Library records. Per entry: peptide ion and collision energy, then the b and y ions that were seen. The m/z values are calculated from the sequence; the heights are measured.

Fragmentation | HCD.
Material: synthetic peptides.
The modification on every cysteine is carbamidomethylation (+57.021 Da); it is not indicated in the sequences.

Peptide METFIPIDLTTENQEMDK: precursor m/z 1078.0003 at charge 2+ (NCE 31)
[
  '147.113': 20 "y1"
  '261.090': 450 "b2"
  '262.140': 40 "y2"
  '362.138': 650 "b3"
  '393.180': 20 "y3"
  '509.206': 300 "b4"
  '522.223': 40 "y4"
  '622.291': 120 "b5"
  '650.281': 50 "y5"
  '764.324': 220 "y6"
  '767.359': 110 "y13^2"
  '823.901': 20 "y14^2"
  '893.367': 90 "y7"
  '994.415': 160 "y8"
  '1012.480': 20 "y17^2"
  '1095.462': 180 "y9"
  '1208.546': 140 "y10"
  '1323.573': 160 "y11"
  '1436.657': 60 "y12"
  '1533.710': 1000 "y13"
  '1646.794': 20 "y14"
]

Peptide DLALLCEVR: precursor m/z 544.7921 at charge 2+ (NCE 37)
[
  '175.119': 230 "y1"
  '229.118': 1000 "b2"
  '274.187': 300 "y2"
  '300.155': 660 "b3"
  '338.676': 40 "y5^2"
  '395.218': 20 "y6^2"
  '403.230': 100 "y3"
  '413.239': 70 "b4"
  '563.261': 650 "y4"
  '676.345': 910 "y5"
  '789.429': 560 "y6"
  '860.466': 680 "y7"
]

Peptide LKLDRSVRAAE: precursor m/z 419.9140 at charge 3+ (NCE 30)
[
  '148.060': 40 "y1"
  '242.186': 20 "b2"
  '394.722': 110 "y7^2"
  '452.236': 60 "y8^2"
  '508.778': 1000 "y9^2"
  '572.825': 800 "y10^2"
  '632.336': 20 "y6"
]

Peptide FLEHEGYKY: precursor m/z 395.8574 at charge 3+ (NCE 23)
[
  '182.081': 110 "y1"
  '261.160': 70 "b2"
  '264.134': 30 "b4^2"
  '310.176': 40 "y2"
  '328.656': 30 "b5^2"
  '398.685': 160 "y6^2"
  '463.206': 560 "y7^2"
  '473.239': 20 "y3"
  '502.745': 20 "b8^2"
  '519.748': 1000 "y8^2"
  '527.261': 20 "b4"
  '530.261': 70 "y4"
  '659.304': 90 "y5"
  '796.362': 60 "y6"
  '876.389': 30 "b7"
]

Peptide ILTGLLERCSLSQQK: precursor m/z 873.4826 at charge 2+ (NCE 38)
[
  '147.113': 653 "y1"
  '227.175': 1000 "b2"
  '275.171': 284 "y2"
  '328.223': 84 "b3"
  '385.245': 284 "b4"
  '490.262': 421 "y4"
  '498.329': 168 "b5"
  '709.875': 116 "y12^2"
  '760.398': 400 "y13^2"
  '816.941': 158 "y14^2"
  '896.556': 137 "b8"
  '1006.510': 253 "y8"
  '1135.552': 326 "y9"
  '1143.619': 358 "b10"
  '1248.636': 474 "y10"
  '1256.703': 211 "b11"
  '1343.735': 421 "b12"
  '1418.742': 474 "y12"
  '1471.794': 358 "b13"
  '1519.790': 769 "y13"
]

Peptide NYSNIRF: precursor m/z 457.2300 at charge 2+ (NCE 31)
[
  '166.086': 100 "y1"
  '278.114': 80 "b2"
  '322.187': 120 "y2"
  '435.271': 80 "y3"
  '549.314': 250 "y4"
  '636.346': 1000 "y5"
  '799.410': 110 "y6"
]

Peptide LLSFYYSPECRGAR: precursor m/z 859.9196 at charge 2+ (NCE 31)
[
  '175.119': 725 "y1"
  '227.175': 648 "b2"
  '246.156': 33 "y2"
  '303.178': 319 "y3"
  '314.207': 561 "b3"
  '423.206': 154 "y7^2"
  '459.279': 77 "y4"
  '461.276': 88 "b4"
  '466.722': 187 "y8^2"
  '548.254': 220 "y9^2"
  '619.309': 670 "y5"
  '624.339': 176 "b5"
  '629.785': 297 "y10^2"
  '703.320': 417 "y11^2"
  '737.345': 33 "b12^2"
  '746.836': 1000 "y12^2"
  '787.403': 77 "b6"
  '803.378': 472 "y13^2"
  '845.405': 824 "y7"
  '874.435': 77 "b7"
  '932.437': 286 "y8"
  '1095.500': 275 "y9"
  '1100.530': 77 "b9"
  '1258.563': 165 "y10"
  '1405.632': 44 "y11"
  '1416.662': 110 "b11"
  '1492.664': 99 "y12"
  '1544.720': 253 "b13"
]

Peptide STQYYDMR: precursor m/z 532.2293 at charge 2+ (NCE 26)
[
  '175.119': 50 "y1"
  '189.087': 250 "b2"
  '292.628': 40 "y4^2"
  '306.159': 580 "y2"
  '317.146': 100 "b3"
  '421.186': 210 "y3"
  '438.189': 130 "y6^2"
  '480.209': 90 "b4"
  '488.713': 50 "y7^2"
  '584.250': 490 "y4"
  '747.313': 1000 "y5"
  '875.372': 650 "y6"
]

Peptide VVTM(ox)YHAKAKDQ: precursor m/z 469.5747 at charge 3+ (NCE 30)
[
  '147.076': 160 "y1"
  '199.144': 190 "b2"
  '262.103': 100 "y2"
  '390.198': 50 "y3"
  '399.217': 50 "y7^2"
  '461.235': 70 "y4"
  '480.749': 150 "y8^2"
  '554.266': 90 "y9^2"
  '589.330': 50 "y5"
  '604.790': 1000 "y10^2"
  '654.324': 300 "y11^2"
  '660.367': 100 "y6"
  '797.426': 60 "y7"
  '960.490': 50 "y8"
]